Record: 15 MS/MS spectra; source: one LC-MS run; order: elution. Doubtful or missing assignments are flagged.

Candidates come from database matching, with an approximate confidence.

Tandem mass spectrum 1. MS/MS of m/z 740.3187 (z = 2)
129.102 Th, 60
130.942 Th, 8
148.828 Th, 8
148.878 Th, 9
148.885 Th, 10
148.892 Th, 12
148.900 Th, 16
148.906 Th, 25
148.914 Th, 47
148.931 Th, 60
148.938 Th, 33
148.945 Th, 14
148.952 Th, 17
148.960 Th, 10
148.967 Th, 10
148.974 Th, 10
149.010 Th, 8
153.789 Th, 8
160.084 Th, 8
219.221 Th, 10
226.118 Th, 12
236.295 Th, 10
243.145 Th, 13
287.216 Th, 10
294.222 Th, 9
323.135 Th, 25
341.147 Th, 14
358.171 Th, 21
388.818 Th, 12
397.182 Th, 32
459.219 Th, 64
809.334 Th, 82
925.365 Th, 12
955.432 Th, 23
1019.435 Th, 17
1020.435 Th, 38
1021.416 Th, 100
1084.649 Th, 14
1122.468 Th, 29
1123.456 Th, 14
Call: DNKTPDP[Oxidation]SDM[Oxidation]EAK [30%] or something else [70%]
Ion assignments: {"y1-H2O": 129.10, "b3-NH3": 341.15, "b3": 358.17, "b4": 459.22, "y7": 809.33, "y9": 1021.42, "y10": 1122.47}

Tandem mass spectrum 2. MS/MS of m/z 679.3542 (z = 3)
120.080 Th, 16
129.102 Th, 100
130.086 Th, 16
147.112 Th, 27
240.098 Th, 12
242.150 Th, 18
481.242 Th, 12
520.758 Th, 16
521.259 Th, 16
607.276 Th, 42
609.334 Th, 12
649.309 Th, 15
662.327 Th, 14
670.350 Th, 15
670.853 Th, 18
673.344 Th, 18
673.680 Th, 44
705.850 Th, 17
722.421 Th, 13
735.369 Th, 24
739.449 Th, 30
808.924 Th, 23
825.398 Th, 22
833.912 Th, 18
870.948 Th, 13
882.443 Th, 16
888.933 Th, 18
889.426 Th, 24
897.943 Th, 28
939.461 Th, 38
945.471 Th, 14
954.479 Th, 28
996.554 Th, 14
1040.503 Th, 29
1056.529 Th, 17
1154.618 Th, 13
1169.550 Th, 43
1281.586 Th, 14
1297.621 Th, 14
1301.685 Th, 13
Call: KLQQQLQETGFKGE[Methyl]EMK [45%] or KLQQQLQETGFKGEE[Methyl]MK [45%]
Ion assignments for the leading candidate: {"immonium F": 120.08, "y1-H2O": 129.10, "y1-NH3": 130.09, "y1": 147.11, "int(LQ)": 242.15, "y9++": 520.76, "y9++ isotope": 521.26, "y5": 607.28, "b5-NH3": 609.33, "y11++": 649.31, "p-H2O+++": 673.34, "p-NH3+++": 673.68, "y12++": 705.85, "b6-NH3": 722.42, "y6": 735.37, "b6": 739.45, "y14-NH3++": 825.40, "y14++": 833.91, "b15-H2O++": 870.95, "y7": 882.44, "y15-H2O++": 888.93, "y15-NH3++": 889.43, "y15++": 897.94, "y8": 939.46, "b16++": 945.47, "y16++": 954.48, "b8": 996.55, "y9": 1040.50, "b10": 1154.62, "y10": 1169.55, "y11": 1297.62, "b11": 1301.69}

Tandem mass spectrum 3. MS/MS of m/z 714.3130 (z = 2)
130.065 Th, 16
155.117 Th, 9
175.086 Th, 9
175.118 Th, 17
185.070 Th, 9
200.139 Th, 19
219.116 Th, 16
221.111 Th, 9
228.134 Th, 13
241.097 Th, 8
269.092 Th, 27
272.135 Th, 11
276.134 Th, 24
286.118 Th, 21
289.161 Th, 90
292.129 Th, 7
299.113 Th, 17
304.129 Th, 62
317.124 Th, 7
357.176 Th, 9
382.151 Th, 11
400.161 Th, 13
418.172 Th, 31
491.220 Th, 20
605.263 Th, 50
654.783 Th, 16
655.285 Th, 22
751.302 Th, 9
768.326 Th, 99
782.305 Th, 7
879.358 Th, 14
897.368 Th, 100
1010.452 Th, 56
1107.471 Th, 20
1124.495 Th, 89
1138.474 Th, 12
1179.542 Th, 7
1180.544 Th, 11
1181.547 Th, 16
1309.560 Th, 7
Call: TW[Oxidation]NLEYNSDNR [75%] or something else [25%]
Ion assignments: {"y1": 175.12, "int(NL-CO)": 200.14, "int(NL)": 228.13, "y2-NH3": 272.14, "a2": 276.13, "b2-H2O": 286.12, "y2": 289.16, "b2": 304.13, "int(W[Oxidation]N)": 317.12, "int(NLE)": 357.18, "b3-H2O": 400.16, "b3": 418.17, "y4": 491.22, "y5": 605.26, "y10-H2O++": 654.78, "y10-H2O++ isotope": 655.29, "y6-NH3": 751.30, "y6": 768.33, "y7-H2O": 879.36, "y7": 897.37, "y8": 1010.45, "y9-NH3": 1107.47, "y9": 1124.50}

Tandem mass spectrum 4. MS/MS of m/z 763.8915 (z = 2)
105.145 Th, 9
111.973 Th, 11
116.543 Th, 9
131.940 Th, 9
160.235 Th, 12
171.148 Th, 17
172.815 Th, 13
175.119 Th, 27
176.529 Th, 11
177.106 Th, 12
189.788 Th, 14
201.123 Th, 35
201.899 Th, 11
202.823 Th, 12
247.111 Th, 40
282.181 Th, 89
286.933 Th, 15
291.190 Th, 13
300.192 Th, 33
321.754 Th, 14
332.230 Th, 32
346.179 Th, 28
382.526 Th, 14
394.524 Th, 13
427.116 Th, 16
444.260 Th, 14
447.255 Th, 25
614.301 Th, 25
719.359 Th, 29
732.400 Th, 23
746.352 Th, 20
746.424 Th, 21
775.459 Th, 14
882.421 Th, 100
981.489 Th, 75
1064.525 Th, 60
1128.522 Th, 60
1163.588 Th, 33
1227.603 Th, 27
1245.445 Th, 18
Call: LSVVM[Oxidation]VYE[Methyl]EDGKK [45%] or LSVVM[Oxidation]VYEE[Methyl]DGKK [45%]
Ion assignments for the leading candidate: {"b2": 201.12, "int(VM[Oxidation])": 247.11, "b3-H2O": 282.18, "b3": 300.19, "y3": 332.23, "int(VVM[Oxidation])": 346.18, "y4": 447.26, "y10++": 614.30, "y6": 719.36, "y7": 882.42, "y8": 981.49, "y9-CH4SO": 1064.53, "y9": 1128.52, "y10-CH4SO": 1163.59, "y10": 1227.60}

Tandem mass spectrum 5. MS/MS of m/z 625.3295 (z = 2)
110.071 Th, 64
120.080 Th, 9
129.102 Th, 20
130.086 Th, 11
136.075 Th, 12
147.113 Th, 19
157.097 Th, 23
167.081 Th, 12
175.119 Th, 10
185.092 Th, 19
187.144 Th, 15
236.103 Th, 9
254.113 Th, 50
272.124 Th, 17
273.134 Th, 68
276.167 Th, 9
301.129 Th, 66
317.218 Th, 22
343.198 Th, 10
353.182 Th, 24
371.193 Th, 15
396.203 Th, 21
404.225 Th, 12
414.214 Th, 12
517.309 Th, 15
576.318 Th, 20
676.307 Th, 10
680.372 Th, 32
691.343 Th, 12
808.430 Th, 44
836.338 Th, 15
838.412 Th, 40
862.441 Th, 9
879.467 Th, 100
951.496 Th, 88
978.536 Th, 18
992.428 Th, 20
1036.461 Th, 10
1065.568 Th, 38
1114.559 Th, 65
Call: [Delta:H(2)C(2)]-ASSVAQYLQTR [85%] or something else [15%]
Modifications: an acetaldehyde adduct on the N-terminus; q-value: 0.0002
Ion assignments: {"immonium Y": 136.08, "a2": 157.10, "b2-H2O": 167.08, "y1": 175.12, "b2": 185.09, "b3-H2O": 254.11, "b3": 272.12, "y2": 276.17, "a4": 343.20, "b4-H2O": 353.18, "b4": 371.19, "y6-NH3++": 396.20, "y3": 404.23, "y4": 517.31, "y5": 680.37, "y6": 808.43, "y7-NH3": 862.44, "y7": 879.47, "y8": 978.54, "y9": 1065.57}

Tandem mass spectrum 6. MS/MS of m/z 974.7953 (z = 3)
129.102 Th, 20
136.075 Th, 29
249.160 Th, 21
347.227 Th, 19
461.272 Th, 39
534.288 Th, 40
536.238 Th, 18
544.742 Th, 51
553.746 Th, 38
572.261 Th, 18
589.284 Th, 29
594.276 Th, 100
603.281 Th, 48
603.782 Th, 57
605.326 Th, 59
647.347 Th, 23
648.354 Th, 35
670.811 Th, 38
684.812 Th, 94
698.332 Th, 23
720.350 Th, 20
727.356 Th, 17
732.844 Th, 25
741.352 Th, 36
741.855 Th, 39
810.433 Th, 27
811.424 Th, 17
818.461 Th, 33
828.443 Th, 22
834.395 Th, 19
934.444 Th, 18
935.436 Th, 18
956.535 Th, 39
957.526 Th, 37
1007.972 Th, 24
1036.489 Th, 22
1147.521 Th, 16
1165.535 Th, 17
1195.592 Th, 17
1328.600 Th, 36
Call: NTADHEVHTTVYLIYETTNN[Deamidated]AGQTTK [85%] or something else [15%]
Modifications: deamidation on N20; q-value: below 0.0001
Ion assignments: {"y1-H2O": 129.10, "immonium Y": 136.08, "y5": 534.29, "b10-H2O++": 544.74, "b10++": 553.75, "b11-H2O++": 594.28, "b11++": 603.28, "b11++ isotope": 603.78, "y6": 605.33, "b12++": 684.81, "y7": 720.35, "b13-NH3++": 732.84, "b13++": 741.35, "b13++ isotope": 741.86, "y8": 834.40, "y9": 935.44, "y10": 1036.49, "y11-H2O": 1147.52, "y11": 1165.54, "y12": 1328.60}

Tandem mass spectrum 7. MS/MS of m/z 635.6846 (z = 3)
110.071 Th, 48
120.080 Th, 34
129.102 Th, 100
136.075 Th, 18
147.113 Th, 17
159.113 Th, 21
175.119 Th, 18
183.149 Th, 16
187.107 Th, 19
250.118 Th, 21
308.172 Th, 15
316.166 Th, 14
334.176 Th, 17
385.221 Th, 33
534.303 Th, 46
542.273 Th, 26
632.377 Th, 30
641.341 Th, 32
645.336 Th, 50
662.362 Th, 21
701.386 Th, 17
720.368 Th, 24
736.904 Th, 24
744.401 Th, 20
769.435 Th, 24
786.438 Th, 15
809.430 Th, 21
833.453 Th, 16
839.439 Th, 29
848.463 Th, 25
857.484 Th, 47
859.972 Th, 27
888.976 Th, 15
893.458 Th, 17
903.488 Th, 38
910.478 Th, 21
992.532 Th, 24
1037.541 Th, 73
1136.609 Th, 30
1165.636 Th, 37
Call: KVSFVAHVGFLGW[Oxidation]QSVK [70%] or something else [30%]
Ion assignments: {"immonium H": 110.07, "immonium F": 120.08, "y1-H2O": 129.10, "y1": 147.11, "int(VAH)": 308.17, "int(VSF-H2O)": 316.17, "int(VSF)": 334.18, "b7++": 385.22, "b6": 632.38, "y5-H2O": 645.34, "y6": 720.37, "b7": 769.44, "y7": 833.45, "y15++": 839.44, "y16++": 888.98, "y9": 1037.54, "y10": 1136.61}

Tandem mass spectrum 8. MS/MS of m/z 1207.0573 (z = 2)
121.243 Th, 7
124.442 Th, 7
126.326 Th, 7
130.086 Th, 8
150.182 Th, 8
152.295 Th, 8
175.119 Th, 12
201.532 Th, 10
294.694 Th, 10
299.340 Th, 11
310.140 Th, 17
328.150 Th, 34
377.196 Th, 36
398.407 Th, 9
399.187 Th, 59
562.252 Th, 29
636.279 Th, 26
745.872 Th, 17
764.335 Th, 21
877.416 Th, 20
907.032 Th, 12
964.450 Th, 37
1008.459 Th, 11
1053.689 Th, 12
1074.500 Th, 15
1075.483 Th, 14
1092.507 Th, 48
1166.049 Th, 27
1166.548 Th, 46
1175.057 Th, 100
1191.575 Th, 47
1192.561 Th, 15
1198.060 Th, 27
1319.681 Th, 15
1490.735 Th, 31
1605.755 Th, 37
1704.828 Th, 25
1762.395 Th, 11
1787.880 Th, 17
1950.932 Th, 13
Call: [Acetyl]-DGLAYM[Oxidation]VDGNKVQSLQGSDMAR [75%] or something else [25%]
Ion assignments: {"y1": 175.12, "b3-H2O": 310.14, "b3": 328.15, "y3": 377.20, "b4": 399.19, "b5": 562.25, "y6": 636.28, "y14++": 745.87, "y7": 764.34, "y8": 877.42, "y9": 964.45, "y10-H2O": 1074.50, "y10-NH3": 1075.48, "y10": 1092.51, "p-CH4SO++": 1175.06, "y11": 1191.58, "p-H2O++": 1198.06, "y12": 1319.68, "y14": 1490.74, "y15": 1605.76, "y16": 1704.83, "y17-CH4SO": 1787.88, "y18-CH4SO": 1950.93}

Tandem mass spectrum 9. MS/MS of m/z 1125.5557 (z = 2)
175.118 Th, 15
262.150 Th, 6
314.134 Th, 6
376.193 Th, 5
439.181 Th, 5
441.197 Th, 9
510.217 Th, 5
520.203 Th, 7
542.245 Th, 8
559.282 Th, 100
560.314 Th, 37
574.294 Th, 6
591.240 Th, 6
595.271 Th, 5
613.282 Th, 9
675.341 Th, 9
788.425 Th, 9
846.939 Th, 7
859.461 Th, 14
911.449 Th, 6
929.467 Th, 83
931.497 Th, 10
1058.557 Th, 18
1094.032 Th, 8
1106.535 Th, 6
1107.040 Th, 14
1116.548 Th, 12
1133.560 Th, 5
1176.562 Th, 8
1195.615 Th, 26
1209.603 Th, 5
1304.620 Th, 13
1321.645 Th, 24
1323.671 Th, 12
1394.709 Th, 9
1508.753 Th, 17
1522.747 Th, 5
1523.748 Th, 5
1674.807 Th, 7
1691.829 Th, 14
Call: no reliable match

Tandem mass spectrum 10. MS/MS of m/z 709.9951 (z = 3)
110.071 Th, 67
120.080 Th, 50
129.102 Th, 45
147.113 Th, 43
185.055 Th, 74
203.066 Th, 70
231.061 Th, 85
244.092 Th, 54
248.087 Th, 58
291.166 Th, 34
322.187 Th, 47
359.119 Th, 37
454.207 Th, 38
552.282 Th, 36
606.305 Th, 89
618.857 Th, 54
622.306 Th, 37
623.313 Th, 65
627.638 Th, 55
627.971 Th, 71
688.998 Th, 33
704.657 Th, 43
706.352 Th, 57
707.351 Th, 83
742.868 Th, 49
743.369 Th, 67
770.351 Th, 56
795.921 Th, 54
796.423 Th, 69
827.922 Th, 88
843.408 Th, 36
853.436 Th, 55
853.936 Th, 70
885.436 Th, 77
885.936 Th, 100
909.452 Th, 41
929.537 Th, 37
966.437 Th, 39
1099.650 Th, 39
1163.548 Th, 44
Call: DDQDGLAHLLE[Methyl]HM[Oxidation]AFNGSK [85%] or something else [15%]
Modifications: methylation on E11 and oxidation on M13; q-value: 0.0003
Ion assignments: {"immonium H": 110.07, "immonium F": 120.08, "y1-H2O": 129.10, "y1": 147.11, "a2": 203.07, "b2": 231.06, "int(DQ)": 244.09, "y3": 291.17, "int(LAH)": 322.19, "b3": 359.12, "y8++": 454.21, "y5": 552.28, "y6": 623.31, "y7-CH4SO": 706.35, "y12++": 707.35, "y13++": 742.87, "y13++ isotope": 743.37, "y7": 770.35, "y15-CH4SO++": 795.92, "y15-CH4SO++ isotope": 796.42, "y15++": 827.92, "y8-CH4SO": 843.41, "y16-CH4SO++": 853.44, "y16-CH4SO++ isotope": 853.94, "y16++": 885.44, "y16++ isotope": 885.94, "y10": 1163.55}

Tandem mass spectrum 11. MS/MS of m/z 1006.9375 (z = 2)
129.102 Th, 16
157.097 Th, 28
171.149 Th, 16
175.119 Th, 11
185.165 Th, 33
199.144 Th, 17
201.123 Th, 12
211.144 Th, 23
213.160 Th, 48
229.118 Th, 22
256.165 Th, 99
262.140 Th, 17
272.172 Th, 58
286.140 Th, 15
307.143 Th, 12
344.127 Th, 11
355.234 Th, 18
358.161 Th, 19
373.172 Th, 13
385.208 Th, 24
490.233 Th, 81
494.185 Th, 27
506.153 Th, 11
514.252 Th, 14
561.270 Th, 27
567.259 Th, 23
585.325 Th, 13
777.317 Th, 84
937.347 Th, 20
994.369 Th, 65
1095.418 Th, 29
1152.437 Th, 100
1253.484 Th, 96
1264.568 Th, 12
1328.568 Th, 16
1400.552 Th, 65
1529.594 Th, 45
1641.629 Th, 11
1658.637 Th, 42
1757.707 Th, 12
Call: GVVVEEFTGTGC[Carbamidomethyl]PWC[Cysteinyl]PR [90%]
Modifications: carbamidomethylation on C12 and cysteinylation on C15; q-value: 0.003
Ion assignments: {"a2": 129.10, "b2": 157.10, "int(VV-CO)": 171.15, "y1": 175.12, "int(VV)": 199.14, "int(VE-CO)": 201.12, "int(VE)": 229.12, "b3": 256.17, "y2": 272.17, "b4": 355.23, "int(VEE)": 358.16, "y3": 494.19, "int(PWC[Cysteinyl])": 506.15, "y5": 777.32, "y6": 937.35, "y7": 994.37, "y8": 1095.42, "y9": 1152.44, "y10": 1253.48, "y11": 1400.55, "y12": 1529.59, "y13": 1658.64, "y14": 1757.71}

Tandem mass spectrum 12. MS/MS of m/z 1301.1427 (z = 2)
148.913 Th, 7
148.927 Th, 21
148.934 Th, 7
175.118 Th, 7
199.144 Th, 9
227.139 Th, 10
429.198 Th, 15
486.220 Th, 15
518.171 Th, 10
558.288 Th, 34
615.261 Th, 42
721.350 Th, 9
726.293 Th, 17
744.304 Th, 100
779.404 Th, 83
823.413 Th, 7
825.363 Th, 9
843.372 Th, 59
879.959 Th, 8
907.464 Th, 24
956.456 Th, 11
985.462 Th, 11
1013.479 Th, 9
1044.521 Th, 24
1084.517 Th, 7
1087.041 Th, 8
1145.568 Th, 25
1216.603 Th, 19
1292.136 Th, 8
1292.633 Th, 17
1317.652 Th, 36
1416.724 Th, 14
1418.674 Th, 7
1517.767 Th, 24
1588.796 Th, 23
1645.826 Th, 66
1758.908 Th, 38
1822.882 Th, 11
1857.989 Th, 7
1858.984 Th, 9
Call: [Delta:H(2)C(2)]-VTSDGEEVIGATVTATHQPSGTVYR [90%]
Modifications: an acetaldehyde adduct on the N-terminus; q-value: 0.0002
Ion assignments: {"y1": 175.12, "a2": 199.14, "b2": 227.14, "b4": 429.20, "b5": 486.22, "b6": 615.26, "b7-H2O": 726.29, "b7": 744.30, "y7": 779.40, "y16++": 823.41, "b8-H2O": 825.36, "b8": 843.37, "y17++": 879.96, "y8": 907.46, "b9": 956.46, "b10": 1013.48, "y9": 1044.52, "b11": 1084.52, "y21++": 1087.04, "y10": 1145.57, "y11": 1216.60, "p-H2O++": 1292.14, "p-NH3++": 1292.63, "y12": 1317.65, "y13": 1416.72, "y14": 1517.77, "y15": 1588.80, "y16": 1645.83, "y17": 1758.91, "b18": 1822.88, "y18": 1857.99, "y18 isotope": 1858.98}

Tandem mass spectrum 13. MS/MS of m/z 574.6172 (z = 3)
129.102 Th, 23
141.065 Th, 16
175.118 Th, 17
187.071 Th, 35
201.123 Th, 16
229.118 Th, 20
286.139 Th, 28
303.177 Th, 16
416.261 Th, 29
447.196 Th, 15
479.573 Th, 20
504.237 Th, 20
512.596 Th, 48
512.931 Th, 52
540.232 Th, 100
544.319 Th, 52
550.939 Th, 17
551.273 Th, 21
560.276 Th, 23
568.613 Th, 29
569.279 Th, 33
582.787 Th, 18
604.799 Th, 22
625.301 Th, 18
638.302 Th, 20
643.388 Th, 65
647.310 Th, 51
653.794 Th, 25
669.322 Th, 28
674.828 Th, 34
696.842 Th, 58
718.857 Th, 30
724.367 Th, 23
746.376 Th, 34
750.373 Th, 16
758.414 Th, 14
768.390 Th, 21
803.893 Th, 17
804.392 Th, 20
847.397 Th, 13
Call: ADVVEIPTTDVQLGAR with a calcium ion in place of two protons (+37.947 Da) (unlocalised) [90%]
Ion assignments: {"y1": 175.12, "b2": 187.07, "b3": 286.14, "y3": 303.18, "y4": 416.26, "y13+++": 479.57, "y14+++": 512.60, "y14+++ isotope": 512.93, "y5": 544.32, "y15+++": 550.94, "y15+++ isotope": 551.27, "p-H2O+++": 568.61, "y6": 643.39, "y12++": 669.32, "y13++": 718.86, "y7": 758.41, "y14++": 768.39}

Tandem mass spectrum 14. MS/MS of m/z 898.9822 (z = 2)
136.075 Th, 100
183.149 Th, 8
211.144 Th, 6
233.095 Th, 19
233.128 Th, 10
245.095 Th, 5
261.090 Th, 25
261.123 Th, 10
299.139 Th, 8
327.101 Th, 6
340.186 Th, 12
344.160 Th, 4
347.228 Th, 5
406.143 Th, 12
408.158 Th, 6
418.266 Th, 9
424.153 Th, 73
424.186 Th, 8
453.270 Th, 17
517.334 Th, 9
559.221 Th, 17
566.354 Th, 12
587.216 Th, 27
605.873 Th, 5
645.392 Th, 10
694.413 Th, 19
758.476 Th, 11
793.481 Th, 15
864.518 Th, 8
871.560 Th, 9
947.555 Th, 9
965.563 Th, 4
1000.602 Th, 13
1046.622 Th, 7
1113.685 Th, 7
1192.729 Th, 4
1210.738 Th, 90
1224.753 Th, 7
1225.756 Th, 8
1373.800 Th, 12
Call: M[Oxidation]P[Oxidation]YYPIELLQVATVK [20%] or M[Oxidation]P[Oxidation]YYPLELLQVATVK [20%] or something else [60%]
Ion assignments for the leading candidate: {"immonium Y": 136.08, "int(PI-CO)": 183.15, "int(PI)": 211.14, "a2": 233.10, "int(YP-CO)": 233.13, "b2": 261.09, "int(YP)": 261.12, "int(PIE)": 340.19, "y3": 347.23, "b3-H2O": 406.14, "y4": 418.27, "b3": 424.15, "int(YYP)": 424.19, "int(PIEL)": 453.27, "y5": 517.33, "a4": 559.22, "int(PIELL)": 566.35, "b4": 587.22, "y11++": 605.87, "y6": 645.39, "int(PIELLQ)": 694.41, "y7": 758.48, "y8": 871.56, "y9": 1000.60, "y10": 1113.69, "y11-H2O": 1192.73, "y11": 1210.74, "y12": 1373.80}

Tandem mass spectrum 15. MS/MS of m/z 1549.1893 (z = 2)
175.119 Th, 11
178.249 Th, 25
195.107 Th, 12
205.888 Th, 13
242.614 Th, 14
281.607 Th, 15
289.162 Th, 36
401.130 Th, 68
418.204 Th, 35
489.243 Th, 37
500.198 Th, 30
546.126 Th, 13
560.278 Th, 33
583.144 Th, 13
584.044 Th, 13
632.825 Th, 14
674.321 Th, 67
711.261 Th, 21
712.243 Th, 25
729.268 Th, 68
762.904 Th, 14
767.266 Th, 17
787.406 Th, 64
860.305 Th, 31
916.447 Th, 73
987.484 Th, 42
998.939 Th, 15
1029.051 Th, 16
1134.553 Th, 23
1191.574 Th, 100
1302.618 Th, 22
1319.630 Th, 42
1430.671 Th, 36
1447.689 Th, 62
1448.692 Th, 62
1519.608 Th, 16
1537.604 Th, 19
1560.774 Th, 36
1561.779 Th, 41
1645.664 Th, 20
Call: [Acetyl]-DNEVNDMMATM[Oxidation]NLIQQGFAEINAAENR [50%] or [Acetyl]-DNEVNDMM[Oxidation]ATMNLIQQGFAEINAAENR [30%] or something else [20%]
Protein's organism: Prevotella intermedia
Ion assignments for the leading candidate: {"y1": 175.12, "y2": 289.16, "b3": 401.13, "y3": 418.20, "y4": 489.24, "b4": 500.20, "y5": 560.28, "y6": 674.32, "b6-H2O": 711.26, "b6-NH3": 712.24, "b6": 729.27, "y7": 787.41, "b7": 860.31, "y8": 916.45, "y9": 987.48, "y10": 1134.55, "y11": 1191.57, "y12": 1319.63, "y13-NH3": 1430.67, "y13": 1447.69, "y13 isotope": 1448.69, "b13": 1537.60, "y14": 1560.77, "y14 isotope": 1561.78}

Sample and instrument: Source species: Prevotella intermedia ATCC 25611 = DSM 20706. Sample details: strain: ATCC 25611. Digestion enzyme: trypsin. Measured on Orbitrap Fusion Lumos.